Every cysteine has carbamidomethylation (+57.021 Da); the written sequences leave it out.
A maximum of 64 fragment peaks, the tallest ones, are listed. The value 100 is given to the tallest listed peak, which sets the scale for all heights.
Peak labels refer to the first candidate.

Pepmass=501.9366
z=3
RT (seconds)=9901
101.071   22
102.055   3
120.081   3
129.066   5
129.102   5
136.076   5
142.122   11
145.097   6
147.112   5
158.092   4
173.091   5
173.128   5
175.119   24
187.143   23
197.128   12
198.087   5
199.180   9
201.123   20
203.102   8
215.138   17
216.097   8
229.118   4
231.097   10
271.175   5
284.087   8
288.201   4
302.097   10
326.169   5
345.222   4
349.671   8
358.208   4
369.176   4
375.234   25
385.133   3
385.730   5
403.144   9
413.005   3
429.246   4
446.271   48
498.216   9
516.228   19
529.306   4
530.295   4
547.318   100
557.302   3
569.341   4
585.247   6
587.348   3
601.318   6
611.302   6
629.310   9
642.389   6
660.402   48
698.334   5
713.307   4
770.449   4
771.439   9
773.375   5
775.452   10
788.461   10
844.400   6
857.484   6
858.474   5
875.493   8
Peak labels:
175.119: y1
288.201: y2
375.234: y3
446.271: y4
547.318: y5
660.402: y6
788.461: y7
875.493: y8
215.138: b2
516.228: b5
629.310: b6
844.400: b8
158.092: y1-NH3
271.175: y2-NH3
358.208: y3-NH3
429.246: y4-NH3
529.306: y5-H2O
530.295: y5-NH3
642.389: y6-H2O
770.449: y7-H2O
771.439: y7-NH3
385.730: y7-H2O^2
857.484: y8-H2O
197.128: b2-H2O
326.169: b3-H2O
498.216: b5-H2O
611.302: b6-H2O
698.334: b7-H2O
187.143: a2
601.318: a6
145.097: int(TA-CO)
173.091: int(TA)
173.128: int(LS-CO)
198.087: int(SQ-H2O)
201.123: int(LS)
203.102: int(TE-CO)
216.097: int(SQ)
229.118: int(DL)
231.097: int(TE)
284.087: int(EGD-H2O)
302.097: int(EGD)
403.144: int(TEGD)
101.071: imm(Q)
102.055: imm(E)
Best hit: ITEGDLSQLTASIR [0.99]
Chemical formula: C63H110N18O24
Calculated monoisotopic mass: 1502.7940 Da
Bonds covered: 10 of 13
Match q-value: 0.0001
Species: Mus musculus
Stretches of unproven order: I1-T2, E3-D5

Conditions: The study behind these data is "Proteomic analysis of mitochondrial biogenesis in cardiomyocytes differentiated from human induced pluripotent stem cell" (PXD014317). The study's record names Homo sapiens and Mus musculus. The sample: material: heart; time: neonatal (postnatal day 1); extract: mitochondria-enriched protein extract. The digesting enzyme was trypsin. Mass spectrometer used: Q Exactive.